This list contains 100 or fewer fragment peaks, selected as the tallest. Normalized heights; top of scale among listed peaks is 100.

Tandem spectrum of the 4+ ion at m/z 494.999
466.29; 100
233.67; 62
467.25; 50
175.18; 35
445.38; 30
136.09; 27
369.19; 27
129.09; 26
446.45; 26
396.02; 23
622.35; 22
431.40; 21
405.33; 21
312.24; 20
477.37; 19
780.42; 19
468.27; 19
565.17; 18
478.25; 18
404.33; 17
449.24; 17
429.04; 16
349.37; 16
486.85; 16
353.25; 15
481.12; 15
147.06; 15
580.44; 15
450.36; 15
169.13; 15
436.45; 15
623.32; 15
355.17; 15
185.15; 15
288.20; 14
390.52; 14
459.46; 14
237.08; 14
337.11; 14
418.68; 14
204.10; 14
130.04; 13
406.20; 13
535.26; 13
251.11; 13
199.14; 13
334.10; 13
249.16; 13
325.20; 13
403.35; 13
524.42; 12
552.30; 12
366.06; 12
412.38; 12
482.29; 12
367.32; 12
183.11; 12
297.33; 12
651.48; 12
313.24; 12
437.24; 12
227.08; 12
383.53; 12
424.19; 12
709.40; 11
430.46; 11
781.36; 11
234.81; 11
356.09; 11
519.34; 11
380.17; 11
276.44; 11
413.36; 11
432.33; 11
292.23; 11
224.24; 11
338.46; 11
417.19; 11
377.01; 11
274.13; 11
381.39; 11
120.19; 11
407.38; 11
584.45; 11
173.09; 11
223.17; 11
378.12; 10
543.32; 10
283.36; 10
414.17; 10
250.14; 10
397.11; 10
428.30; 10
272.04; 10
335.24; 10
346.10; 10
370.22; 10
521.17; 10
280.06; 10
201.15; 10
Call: APVHFVEPLS(+79.97)PTGVPGHR
Reliability: weak, 50%
Alternative assignments: APVHFVEPLSPT(+79.97)GVPGHR (weak, 45%)
Species: Mus musculus
Neutral mass: 1975.967 Da
Assignments (best match): F immonium 120.19 | b2 169.13 | y1 175.18 | y4^2 233.67 | y2 312.24 | y3 369.19 | b4 405.33 | y4 466.29 | b5 552.30 | y6 622.35 | b6 651.48 | b7 780.42 | b7+i 781.36

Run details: Sample organism: Mus musculus. Spectrometer: Orbitrap Fusion Lumos. Fragment m/z values are accurate only to about 0.5.